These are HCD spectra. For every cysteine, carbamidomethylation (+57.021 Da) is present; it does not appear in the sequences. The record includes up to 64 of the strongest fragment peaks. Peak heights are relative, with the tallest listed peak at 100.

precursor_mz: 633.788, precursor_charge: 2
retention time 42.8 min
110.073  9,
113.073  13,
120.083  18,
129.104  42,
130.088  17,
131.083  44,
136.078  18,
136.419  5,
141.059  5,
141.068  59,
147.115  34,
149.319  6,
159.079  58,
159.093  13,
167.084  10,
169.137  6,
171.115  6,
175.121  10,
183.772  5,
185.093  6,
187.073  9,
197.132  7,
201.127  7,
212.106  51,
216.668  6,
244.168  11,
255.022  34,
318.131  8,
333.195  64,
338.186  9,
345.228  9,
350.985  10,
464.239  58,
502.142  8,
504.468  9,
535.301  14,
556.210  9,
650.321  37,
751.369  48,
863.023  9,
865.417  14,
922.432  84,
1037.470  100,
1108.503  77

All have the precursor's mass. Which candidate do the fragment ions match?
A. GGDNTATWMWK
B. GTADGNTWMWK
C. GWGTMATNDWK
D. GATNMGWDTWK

Pick B, GTADGNTWMWK. Per candidate, the matched b and y ions number 6 for A, 10 for B, 2 for C and 3 for D.

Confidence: very high, 99%
Matched peaks: 147.115 (y1), 333.195 (y2), 464.239 (y3), 650.321 (y4), 751.369 (y5), 865.417 (y6), 922.432 (y7), 1037.470 (y8), 1108.503 (y9), 159.079 (b2), 129.104 (y1-H2O), 130.088 (y1-NH3), 141.068 (b2-H2O), 212.106 (b3-H2O), 131.083 (a2), 187.073 (internal AD), 318.131 (internal WM), 159.093 (immonium W)